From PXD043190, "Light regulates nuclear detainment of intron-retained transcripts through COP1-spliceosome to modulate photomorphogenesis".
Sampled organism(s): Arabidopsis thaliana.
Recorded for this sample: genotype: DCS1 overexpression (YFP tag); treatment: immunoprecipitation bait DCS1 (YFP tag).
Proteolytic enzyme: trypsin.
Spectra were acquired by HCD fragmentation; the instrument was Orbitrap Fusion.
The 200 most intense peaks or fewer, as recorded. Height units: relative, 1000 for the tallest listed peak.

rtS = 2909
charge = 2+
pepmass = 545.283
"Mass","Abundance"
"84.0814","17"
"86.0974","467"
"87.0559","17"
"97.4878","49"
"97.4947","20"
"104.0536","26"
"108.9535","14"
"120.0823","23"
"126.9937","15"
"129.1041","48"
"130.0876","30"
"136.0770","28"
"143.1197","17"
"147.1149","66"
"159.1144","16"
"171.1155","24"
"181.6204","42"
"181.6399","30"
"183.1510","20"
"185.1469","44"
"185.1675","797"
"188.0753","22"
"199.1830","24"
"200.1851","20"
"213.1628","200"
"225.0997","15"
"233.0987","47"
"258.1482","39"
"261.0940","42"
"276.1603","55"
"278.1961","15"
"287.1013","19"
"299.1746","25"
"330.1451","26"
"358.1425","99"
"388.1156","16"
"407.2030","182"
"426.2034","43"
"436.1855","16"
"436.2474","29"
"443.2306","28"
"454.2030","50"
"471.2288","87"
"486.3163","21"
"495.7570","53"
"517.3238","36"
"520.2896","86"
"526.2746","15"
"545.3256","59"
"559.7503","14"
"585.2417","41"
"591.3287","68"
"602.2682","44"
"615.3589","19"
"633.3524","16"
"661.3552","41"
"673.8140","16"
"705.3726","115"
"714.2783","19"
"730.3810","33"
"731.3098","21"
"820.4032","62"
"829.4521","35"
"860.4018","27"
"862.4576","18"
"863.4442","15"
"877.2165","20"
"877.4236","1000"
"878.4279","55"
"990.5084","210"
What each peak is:
- 147.1149: y1
- 276.1603: y2
- 407.2030: y3
- 520.2896: y4
- 591.3287: y5
- 705.3726: y6
- 820.4032: y7
- 877.4236: y8
- 990.5084: y9
- 495.7570: y9 2+
- 213.1628: b2
- 129.1041: y1-H2O
- 130.0876: y1-NH3
- 258.1482: y2-H2O
- 860.4018: y8-NH3
- 185.1675: a2
- 143.1197: internal LG-CO
- 171.1155: internal LG
- 233.0987: internal ME-CO
- 261.0940: internal ME
- 287.1013: internal GDN
- 299.1746: internal NAL
- 358.1425: internal GDNA
- 84.0814: imm(K-NH3)
- 86.0974: imm(L/I)
- 87.0559: imm(N)
- 104.0536: imm(M)
- 878.4279: y8 isotope
Best match: VLGDNALMEK
Confidence: confident, 99%
Calculated monoisotopic mass: 1088.5536 Da; Intensity explained: 77%; Backbone bonds with an ion: 9 of 9; Termini: one end was not made by the enzyme; Stretches of unproven order: none